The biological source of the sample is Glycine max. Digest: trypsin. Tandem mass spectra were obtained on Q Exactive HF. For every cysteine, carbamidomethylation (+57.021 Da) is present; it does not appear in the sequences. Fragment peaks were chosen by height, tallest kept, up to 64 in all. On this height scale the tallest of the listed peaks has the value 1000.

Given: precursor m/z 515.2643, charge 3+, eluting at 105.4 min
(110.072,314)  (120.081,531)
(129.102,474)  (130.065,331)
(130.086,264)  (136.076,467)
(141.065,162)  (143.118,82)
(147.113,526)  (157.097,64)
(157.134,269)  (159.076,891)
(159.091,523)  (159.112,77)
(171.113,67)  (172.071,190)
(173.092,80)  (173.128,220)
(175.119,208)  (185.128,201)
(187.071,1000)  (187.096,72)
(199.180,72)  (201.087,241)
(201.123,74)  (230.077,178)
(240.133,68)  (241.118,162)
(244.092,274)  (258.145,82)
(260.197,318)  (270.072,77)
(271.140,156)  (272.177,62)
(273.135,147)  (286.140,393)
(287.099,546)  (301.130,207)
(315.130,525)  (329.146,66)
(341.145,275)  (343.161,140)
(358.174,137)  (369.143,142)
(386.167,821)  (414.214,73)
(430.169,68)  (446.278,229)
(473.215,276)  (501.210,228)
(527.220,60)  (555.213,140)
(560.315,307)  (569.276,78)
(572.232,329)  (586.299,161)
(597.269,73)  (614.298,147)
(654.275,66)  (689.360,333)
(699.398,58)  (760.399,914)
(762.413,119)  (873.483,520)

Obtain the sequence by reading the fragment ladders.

Taking the precursor at m/z 515.2643 with its charge of 3+, we get a neutral mass of 1542.771 Da.

For the y series, read from the C-terminus and start from water plus a proton (19.018):
y1 147.113: +128.095 = K
y2 260.197: +113.084 = L/I
y3 446.278: +186.081 = W
y4 560.315: +114.037 = N
y5 689.360: +129.045 = E
y6 760.399: +71.039 = A
y7 873.483: +113.084 = L/I
Taking the last y ion from MH+ leaves 670.30 = a stretch that the mass alone does not identify

We read the b series from the N-terminus, starting from a proton (1.007):
b(n) 187.071: +186.064 = a gap that could be W, or A + D, or E + G
b(n) 286.140: +99.069 = V
b(n) 343.161: +57.021 = G
b(n) 572.232: +229.071 = a gap that could be D + N

Across the two ladders, b 572.232 to the complement of y 873.483: 99.07 = V

That gives [gap 186.064]VG[gap 229.071]VLAENWLK; these steps do not settle the rest. L = Leu or Ile.

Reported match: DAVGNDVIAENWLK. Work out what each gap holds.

DA accounts for the 186.064 gap (calc. 186.064).
ND accounts for the 229.071 gap (calc. 229.070).
Its calculated mass is 1542.768 Da, and the precursor gives 1542.771.

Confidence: 0.99
Marked peaks: 129.102 -> y1-H2O | 130.086 -> y1-NH3 | 143.118 -> int AV-CO | 147.113 -> y1 | 157.097 -> int VG | 157.134 -> int IA-CO | 159.076 -> a2 | 159.091 -> immonium W | 171.113 -> int AV | 172.071 -> int GN | 173.092 -> int AE-CO | 185.128 -> int IA | 187.071 -> b2 | 201.087 -> int AE | 230.077 -> int ND | 244.092 -> int EN | 258.145 -> a3 | 260.197 -> y2 | 271.140 -> int VGN | 273.135 -> int NW-CO | 286.140 -> b3 | 287.099 -> int GND | 301.130 -> int NW | 315.130 -> int AEN | 329.146 -> int NDV | 343.161 -> b4 | 386.167 -> int VGND | 414.214 -> int NWL | 430.169 -> int ENW | 446.278 -> y3 | 501.210 -> int AENW | 560.315 -> y4 | 572.232 -> b6 | 654.275 -> b7-NH3 | 689.360 -> y5 | 760.399 -> y6 | 873.483 -> y7